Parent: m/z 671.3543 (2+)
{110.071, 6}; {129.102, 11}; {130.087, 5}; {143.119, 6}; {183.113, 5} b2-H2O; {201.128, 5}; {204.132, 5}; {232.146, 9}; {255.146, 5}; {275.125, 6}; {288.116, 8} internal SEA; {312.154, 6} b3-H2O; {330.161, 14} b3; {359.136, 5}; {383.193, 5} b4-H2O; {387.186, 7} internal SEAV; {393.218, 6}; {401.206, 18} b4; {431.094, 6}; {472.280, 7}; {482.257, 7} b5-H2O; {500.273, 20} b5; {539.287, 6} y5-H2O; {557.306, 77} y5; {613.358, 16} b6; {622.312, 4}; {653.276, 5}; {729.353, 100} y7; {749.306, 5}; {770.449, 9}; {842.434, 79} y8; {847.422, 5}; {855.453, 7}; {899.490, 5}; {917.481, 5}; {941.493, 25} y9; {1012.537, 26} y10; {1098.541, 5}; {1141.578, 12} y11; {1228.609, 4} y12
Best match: LSEAVLGDPLDGR
Probability correct: 0.99
Modifications: none | Calculated monoisotopic mass: 1340.6936 Da | Precursor error: +0.3 ppm | Matched intensity: 77% | Stretches of unproven order: G7-D8, P9-R13

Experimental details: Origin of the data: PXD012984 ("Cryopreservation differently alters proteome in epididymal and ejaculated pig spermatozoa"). The analysed material came from Sus scrofa domesticus. Experimental condition: material: spermatozoa. Proteolysis: trypsin. MS instrument: TripleTOF 5600.